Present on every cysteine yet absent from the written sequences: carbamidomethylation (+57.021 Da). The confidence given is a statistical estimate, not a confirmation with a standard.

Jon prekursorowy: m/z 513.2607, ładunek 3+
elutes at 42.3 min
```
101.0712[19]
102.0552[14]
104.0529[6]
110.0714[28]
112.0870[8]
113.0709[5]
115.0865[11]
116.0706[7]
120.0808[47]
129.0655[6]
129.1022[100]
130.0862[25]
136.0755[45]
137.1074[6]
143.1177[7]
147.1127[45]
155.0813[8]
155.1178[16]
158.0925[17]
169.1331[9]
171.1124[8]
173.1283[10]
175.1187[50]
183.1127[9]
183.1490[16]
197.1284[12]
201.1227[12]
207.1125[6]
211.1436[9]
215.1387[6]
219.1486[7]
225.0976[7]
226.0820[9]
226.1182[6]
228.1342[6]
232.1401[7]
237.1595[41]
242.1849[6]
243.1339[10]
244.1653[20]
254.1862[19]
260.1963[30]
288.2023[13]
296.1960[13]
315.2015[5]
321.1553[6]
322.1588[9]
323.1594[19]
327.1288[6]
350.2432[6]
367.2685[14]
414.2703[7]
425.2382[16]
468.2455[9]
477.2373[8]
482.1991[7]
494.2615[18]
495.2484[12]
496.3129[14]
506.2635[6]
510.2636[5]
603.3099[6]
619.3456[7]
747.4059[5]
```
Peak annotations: 147.1127 y1 +K, 260.1963 y2 +I, 506.2635 y4 +MD, 619.3456 y5 +L, 747.4059 y6 +Q, 129.1022 y1-18, 130.0862 y1-17, 242.1849 y2-18, 225.0976 b2-18, 226.0820 b2-17, 482.1991 b4-18, 101.0712 a1, 102.0552 E immonium, 104.0529 M immonium, 136.0755 Y immonium
Putative peptide: QNQEYKQLMDIK, fairly high
Modifications: none
Precursor mass error: -0.2 ppm
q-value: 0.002
From protein: Keratin, type I cytoskeletal 19 (Krt19, P19001)
Measured neutral mass: 1536.760 Da
Order not shown by the fragments: Q1-K6, M9-D10

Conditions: Sample source (organism): Mus musculus. The sample: strain: Fh1-/- clone 1 cell line; material: cells; genotype: Fh1 knockout; time: 48 hours culture; extract: RIME immunoprecipitation, on-bead tryptic digest. The proteins underwent trypsin digestion. How were the spectra acquired? On Q Exactive HF, using HCD.